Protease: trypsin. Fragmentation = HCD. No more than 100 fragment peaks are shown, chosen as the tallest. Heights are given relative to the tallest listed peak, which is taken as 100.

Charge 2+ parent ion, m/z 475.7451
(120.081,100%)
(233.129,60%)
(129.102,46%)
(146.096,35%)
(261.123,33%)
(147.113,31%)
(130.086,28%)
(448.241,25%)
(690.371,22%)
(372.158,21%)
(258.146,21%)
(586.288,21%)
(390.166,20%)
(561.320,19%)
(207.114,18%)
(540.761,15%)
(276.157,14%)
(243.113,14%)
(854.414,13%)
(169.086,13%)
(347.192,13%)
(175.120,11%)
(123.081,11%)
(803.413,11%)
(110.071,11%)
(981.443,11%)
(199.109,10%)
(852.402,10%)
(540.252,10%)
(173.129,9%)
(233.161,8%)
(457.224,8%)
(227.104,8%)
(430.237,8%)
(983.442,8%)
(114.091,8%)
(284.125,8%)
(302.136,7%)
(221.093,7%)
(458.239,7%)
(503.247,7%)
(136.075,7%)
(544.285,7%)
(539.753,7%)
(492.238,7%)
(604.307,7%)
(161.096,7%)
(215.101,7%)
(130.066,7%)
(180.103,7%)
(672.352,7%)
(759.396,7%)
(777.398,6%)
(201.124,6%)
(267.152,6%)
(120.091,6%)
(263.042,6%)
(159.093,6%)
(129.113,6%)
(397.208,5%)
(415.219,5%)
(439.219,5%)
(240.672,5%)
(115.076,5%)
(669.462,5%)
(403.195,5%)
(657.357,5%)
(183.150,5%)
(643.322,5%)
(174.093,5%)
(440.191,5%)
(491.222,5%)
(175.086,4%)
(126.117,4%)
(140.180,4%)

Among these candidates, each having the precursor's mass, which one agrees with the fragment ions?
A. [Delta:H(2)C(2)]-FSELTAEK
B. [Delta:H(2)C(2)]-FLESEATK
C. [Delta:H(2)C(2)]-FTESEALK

Candidate A, [Delta:H(2)C(2)]-FSELTAEK. Counting the matched b and y ions gives 12 for A, 5 for B and 4 for C.

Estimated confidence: 90%
Matched peaks:
y1: 147.113
y2: 276.157
y3: 347.192
y4: 448.241
y5: 561.320
y6: 690.371
y7: 777.398
b1: 174.093
b2: 261.123
b3: 390.166
b4: 503.247
b5: 604.307
y1-H2O: 129.102
y1-NH3: 130.086
y2-H2O: 258.146
y4-H2O: 430.237
y6-H2O: 672.352
y7-H2O: 759.396
b2-H2O: 243.113
b3-H2O: 372.158
b5-H2O: 586.288
a1: 146.096
a2: 233.129
int(TAE-H2O): 284.125
int(TAE): 302.136
int(ELTA): 415.219
Imm-F: 120.081